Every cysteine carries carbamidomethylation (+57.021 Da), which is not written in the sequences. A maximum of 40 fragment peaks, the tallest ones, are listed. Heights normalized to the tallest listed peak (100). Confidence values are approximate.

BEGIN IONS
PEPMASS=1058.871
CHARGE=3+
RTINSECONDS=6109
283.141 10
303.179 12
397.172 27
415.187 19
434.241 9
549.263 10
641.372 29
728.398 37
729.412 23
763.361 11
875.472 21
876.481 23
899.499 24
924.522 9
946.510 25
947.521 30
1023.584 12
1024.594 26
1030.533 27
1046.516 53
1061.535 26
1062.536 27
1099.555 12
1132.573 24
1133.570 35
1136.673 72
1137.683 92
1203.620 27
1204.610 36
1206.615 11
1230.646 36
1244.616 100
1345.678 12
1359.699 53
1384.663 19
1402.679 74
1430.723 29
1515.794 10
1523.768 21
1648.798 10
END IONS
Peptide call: RVGEAVSSLMSIEAQTIGTPTPSVVDDWTK
Confidence in the match: very likely
Modifications: none
Chemical formula: C137H224N36O48S
Monoisotopic mass: 3173.5914 Da
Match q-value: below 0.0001
Observed mass: 3173.591 Da
Annotated peaks:
1244.616 y11
1402.679 y13
1046.516 y9
1359.699 b13
1230.646 b12
1430.723 b14
1030.533 b10
899.499 b9
1384.663 y13-H2O
1099.555 b11-H2O
1345.678 y12
763.361 y6
1206.615 b24²⁺
1515.794 y14
549.263 y4
434.241 y3

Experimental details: The specimen is from Microbacterium sp. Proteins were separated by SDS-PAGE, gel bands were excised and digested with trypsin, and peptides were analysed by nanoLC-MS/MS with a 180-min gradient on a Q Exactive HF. Recorded for this sample: strain: HG3. Digestion protease: trypsin. The measurements were made on Q Exactive HF.